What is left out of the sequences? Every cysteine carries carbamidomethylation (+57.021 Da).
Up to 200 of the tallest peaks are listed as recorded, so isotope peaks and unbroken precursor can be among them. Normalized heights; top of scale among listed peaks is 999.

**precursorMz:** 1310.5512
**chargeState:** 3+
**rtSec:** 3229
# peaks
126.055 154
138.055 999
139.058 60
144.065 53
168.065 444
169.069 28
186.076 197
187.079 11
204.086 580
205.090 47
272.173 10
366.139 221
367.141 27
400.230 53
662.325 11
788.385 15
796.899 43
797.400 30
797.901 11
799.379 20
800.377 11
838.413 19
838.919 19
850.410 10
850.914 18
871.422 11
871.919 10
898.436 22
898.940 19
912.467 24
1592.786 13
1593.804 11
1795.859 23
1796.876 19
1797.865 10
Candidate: NSTQHIIHFDQPR, glycosylated (about 2337 Da of glycan, composition uncertain) - very likely
Observed mass: 3928.632 Da
Matched peaks: 138.055 [HexNAc fragment oxonium]; 204.086 [HexNAc oxonium]; 168.065 [HexNAc-2H2O oxonium]; 366.139 [HexHexNAc oxonium]; 186.076 [HexNAc-H2O oxonium]; 139.058 [HexNAc fragment oxonium isotope]; 400.230 [y3]; 144.065 [HexNAc fragment oxonium]; 205.090 [HexNAc oxonium isotope]; 796.899 [Y0 2+]; 797.400 [Y0 2+ isotope]; 169.069 [HexNAc-2H2O oxonium isotope]; 367.141 [HexHexNAc oxonium isotope]; 912.467 [y7]; 1795.859 [Y1]; 898.436 [Y1 2+]; 799.379 [y6]; 1796.876 [Y1 isotope]; 898.940 [Y1 2+ isotope]; 1592.786 [Y0]; 662.325 [y5]; 800.377 [y6 isotope]; 797.901 [Y0 2+ 2nd isotope]; 187.079 [HexNAc-H2O oxonium isotope]; 272.173 [y2]; 1797.865 [Y1 2nd isotope]

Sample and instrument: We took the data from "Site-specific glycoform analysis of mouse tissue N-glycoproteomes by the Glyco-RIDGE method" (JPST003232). Sample origin: Mus musculus. Sample conditions: material: kidney. Enzyme used for proteolysis: trypsin. The experiment used LTQ Orbitrap Velos as its mass spectrometer.